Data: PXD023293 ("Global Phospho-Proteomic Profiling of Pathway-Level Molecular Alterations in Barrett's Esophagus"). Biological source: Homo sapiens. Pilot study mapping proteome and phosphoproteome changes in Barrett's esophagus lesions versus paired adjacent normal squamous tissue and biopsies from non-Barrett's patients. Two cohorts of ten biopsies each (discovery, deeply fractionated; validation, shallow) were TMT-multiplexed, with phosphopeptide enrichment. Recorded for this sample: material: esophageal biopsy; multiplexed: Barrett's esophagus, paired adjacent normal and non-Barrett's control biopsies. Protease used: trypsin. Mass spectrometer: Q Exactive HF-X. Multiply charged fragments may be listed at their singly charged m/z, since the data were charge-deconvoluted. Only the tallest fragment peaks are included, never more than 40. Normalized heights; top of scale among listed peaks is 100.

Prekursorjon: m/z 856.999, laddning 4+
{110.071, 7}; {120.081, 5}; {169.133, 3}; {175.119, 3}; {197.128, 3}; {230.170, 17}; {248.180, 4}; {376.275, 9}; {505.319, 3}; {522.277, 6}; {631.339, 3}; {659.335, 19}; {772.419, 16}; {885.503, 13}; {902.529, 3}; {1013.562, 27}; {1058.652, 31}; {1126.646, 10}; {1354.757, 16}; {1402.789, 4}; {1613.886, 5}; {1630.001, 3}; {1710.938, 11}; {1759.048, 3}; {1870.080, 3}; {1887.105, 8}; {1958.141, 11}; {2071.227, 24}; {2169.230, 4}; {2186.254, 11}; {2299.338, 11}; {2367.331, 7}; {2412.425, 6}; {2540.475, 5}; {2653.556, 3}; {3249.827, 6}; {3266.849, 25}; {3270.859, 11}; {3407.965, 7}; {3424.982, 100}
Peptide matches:
#1 (tmt)-YEHLLQLLDLAQEK(tmt)VDVANRLEK(tmt) (99%)
Elemental formula: C146[13C]12H261N36[15N]3O44
Theoretical neutral mass: 3423.9698 Da
Backbone bonds with an ion: 15 of 22
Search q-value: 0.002
Protein: Periplakin (PPL, O60437)
Position in protein: 597-619
Neutral mass: 3423.967 Da
Peak annotations:
{110.071, 7} (imm H); {120.081, 5} (?); {169.133, 3} (?); {175.119, 3} (?); {197.128, 3} (?); {230.170, 17} (tag ion); {248.180, 4} (?); {376.275, 9} (y1); {505.319, 3} (y2); {522.277, 6} (b2); {631.339, 3} (a3); {659.335, 19} (b3); {772.419, 16} (b4); {885.503, 13} (b5); {902.529, 3} (?); {1013.562, 27} (b6); {1058.652, 31} (y7); {1126.646, 10} (b7); {1354.757, 16} (b9); {1402.789, 4} (?); {1613.886, 5} (?); {1630.001, 3} (y10); {1710.938, 11} (?); {1759.048, 3} (y11); {1870.080, 3} (y12-NH3); {1887.105, 8} (y12); {1958.141, 11} (y13); {2071.227, 24} (y14); {2169.230, 4} (y15-NH3); {2186.254, 11} (y15); {2299.338, 11} (y16); {2367.331, 7} (b16); {2412.425, 6} (y17); {2540.475, 5} (y18); {2653.556, 3} (y19); {3249.827, 6} (?); {3266.849, 25} (?); {3270.859, 11} (?); {3407.965, 7} (?); {3424.982, 100} (prec)